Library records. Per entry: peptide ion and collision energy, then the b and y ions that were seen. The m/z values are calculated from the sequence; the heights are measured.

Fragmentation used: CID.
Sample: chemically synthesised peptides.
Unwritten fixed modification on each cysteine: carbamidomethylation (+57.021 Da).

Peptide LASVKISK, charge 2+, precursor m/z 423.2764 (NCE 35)
147.113:37 = y1
185.128:240 = b2
234.145:37 = y2
272.160:37 = b3
287.700:19 = y5++
331.216:592 = y6++
347.229:55 = y3
366.734:389 = y7++
371.229:19 = b4
475.324:111 = y4
574.392:92 = y5
612.408:55 = b6
661.424:999 = y6
699.440:74 = b7
732.461:166 = y7

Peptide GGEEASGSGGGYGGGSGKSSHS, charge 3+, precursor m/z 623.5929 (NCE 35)
244.093:50 = b3
330.141:20 = y3
345.164:20 = y7++
373.135:80 = b4
373.675:10 = y8++
402.186:10 = y9++
417.173:10 = y4
430.696:30 = y10++
444.173:150 = b5
512.228:20 = y11++
531.205:170 = b6
540.739:40 = y12++
569.250:140 = y13++
588.226:60 = b7
597.760:270 = y14++
602.289:10 = y6
641.276:210 = y15++
669.787:659 = y16++
675.258:70 = b8
713.303:999 = y17++
732.279:20 = b9
748.822:849 = y18++
813.835:230 = b20++
860.386:20 = y10
877.864:20 = y20++

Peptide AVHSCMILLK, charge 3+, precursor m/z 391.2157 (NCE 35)
147.113:60 = y1
187.144:40 = y3++
243.686:90 = y4++
260.197:120 = y2
278.121:60 = b5++
308.172:20 = b3
309.206:40 = y5++
343.641:210 = b6++
373.281:999 = y3
400.183:80 = b7++
432.738:20 = y7++
456.725:80 = b8++
486.365:470 = y4
501.267:100 = y8++
513.267:30 = b9++
550.801:100 = y9++
555.234:90 = b5
617.405:70 = y5
686.275:340 = b6
799.359:40 = b7
912.443:20 = b8

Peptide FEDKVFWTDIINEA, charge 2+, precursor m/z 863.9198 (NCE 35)
277.118:20 = b2
333.140:200 = y3
392.145:70 = b3
446.225:160 = y4
476.732:20 = b7++
520.240:200 = b4
527.256:20 = b8++
559.309:130 = y5
584.769:130 = b9++
619.309:410 = b5
641.311:50 = b10++
668.351:40 = y11++
674.336:260 = y6
697.853:50 = b11++
725.864:80 = y12++
754.875:200 = b12++
766.377:939 = b6
775.383:829 = y7
790.386:80 = y13++
819.396:809 = b13++
952.456:999 = b7
961.463:699 = y8
1053.504:569 = b8
1108.531:430 = y9
1168.531:320 = b9
1207.599:30 = y10
1281.615:619 = b10
1335.694:20 = y11
1394.699:809 = b11
1450.721:50 = y12
1508.742:140 = b12
1579.764:40 = y13

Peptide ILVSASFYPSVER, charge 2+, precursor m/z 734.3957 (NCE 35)
227.175:102 = b2
304.162:38 = y2
326.244:77 = b3
375.693:26 = y6++
403.230:38 = y3
413.276:64 = b4
484.313:166 = b5
490.262:102 = y4
492.743:64 = y8++
528.261:51 = y9++
571.345:166 = b6
587.315:999 = y5
621.312:448 = y11++
677.854:218 = y12++
718.413:333 = b7
750.378:807 = y6
881.477:256 = b8
897.446:397 = y7
978.529:38 = b9
984.479:781 = y8
1055.516:154 = y9
1142.548:346 = y10
1164.630:13 = b11
1241.616:128 = y11
1293.672:51 = b12

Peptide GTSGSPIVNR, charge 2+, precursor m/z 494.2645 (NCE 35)
159.076:20 = b2
175.119:20 = y1
289.162:120 = y2
299.687:80 = y5++
303.130:20 = b4
371.714:420 = y7++
388.230:100 = y3
390.162:320 = b5
415.230:360 = y8++
465.754:40 = y9++
598.367:999 = y5
600.299:20 = b7
685.399:120 = y6
699.367:60 = b8
742.421:120 = y7
829.453:160 = y8

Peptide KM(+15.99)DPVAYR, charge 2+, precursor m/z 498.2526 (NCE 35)
175.119:36 = y1
276.138:54 = b2
294.147:18 = b5++
338.182:36 = y2
391.165:375 = b3
409.219:54 = y3
434.205:54 = y7++
587.286:18 = b5
605.341:999 = y5
658.323:18 = b6
720.367:321 = y6
821.386:36 = b7
867.403:482 = y7